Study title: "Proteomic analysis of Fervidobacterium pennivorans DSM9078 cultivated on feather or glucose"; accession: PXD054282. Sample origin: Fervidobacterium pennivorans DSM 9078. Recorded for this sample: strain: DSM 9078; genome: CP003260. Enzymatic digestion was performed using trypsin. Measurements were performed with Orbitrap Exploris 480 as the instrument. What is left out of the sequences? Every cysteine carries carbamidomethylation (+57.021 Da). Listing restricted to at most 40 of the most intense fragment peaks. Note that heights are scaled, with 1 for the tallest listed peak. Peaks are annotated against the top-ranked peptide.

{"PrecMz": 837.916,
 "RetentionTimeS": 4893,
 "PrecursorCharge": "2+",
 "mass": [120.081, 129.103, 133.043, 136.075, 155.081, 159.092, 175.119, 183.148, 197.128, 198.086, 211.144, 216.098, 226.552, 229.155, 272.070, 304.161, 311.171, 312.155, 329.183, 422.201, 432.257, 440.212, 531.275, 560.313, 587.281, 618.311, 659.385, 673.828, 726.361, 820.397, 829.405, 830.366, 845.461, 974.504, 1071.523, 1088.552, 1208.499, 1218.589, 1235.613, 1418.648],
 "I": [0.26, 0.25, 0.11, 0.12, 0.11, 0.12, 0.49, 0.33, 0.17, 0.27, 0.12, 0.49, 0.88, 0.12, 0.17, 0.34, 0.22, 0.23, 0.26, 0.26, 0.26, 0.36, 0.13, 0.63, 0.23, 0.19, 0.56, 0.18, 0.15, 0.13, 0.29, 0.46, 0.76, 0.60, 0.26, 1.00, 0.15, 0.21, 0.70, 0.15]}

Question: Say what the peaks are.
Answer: 175.12 y1, 304.16 y2, 432.26 y3, 560.31 y4, 659.39 y5, 845.46 y6, 974.50 y7, 1088.55 y8, 1235.61 y9, 618.31 y9^2, 312.16 b3, 440.21 b4, 587.28 b5, 830.37 b7, 1071.52 y8-17, 1218.59 y9-17, 673.83 y10-17^2, 422.20 b4-18, 197.13 a2, 829.41 p-17^2, 198.09 internal SQ-18, 216.10 internal SQ, 311.17 internal LSQ-18, 329.18 internal LSQ, 120.08 F immonium, 159.09 W immonium

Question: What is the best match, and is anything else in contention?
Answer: [Gln->pyro-Glu]-QLSQFNEWVQKER, probability 99%